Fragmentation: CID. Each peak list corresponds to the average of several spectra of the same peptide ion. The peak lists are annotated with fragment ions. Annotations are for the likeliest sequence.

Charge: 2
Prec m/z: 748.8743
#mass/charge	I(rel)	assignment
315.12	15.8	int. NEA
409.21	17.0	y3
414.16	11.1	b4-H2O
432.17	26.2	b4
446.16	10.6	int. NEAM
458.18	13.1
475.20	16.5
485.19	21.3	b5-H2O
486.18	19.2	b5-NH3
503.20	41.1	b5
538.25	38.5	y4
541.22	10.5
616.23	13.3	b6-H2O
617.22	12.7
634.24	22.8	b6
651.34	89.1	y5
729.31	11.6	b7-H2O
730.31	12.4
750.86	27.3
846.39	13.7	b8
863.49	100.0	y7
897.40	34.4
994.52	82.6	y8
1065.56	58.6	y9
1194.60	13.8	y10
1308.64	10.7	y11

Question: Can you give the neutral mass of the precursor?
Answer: 1495.734 Da, found by subtracting 1.00728 from the m/z and multiplying the difference by 2.

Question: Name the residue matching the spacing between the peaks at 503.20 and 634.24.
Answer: The match is methionine (M): gap 131.04, residue mass 131.04.

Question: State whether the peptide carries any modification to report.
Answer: The answer is no.

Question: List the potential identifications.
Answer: STNEAMLVIEAYR
How sure: very high
Other possibilities: -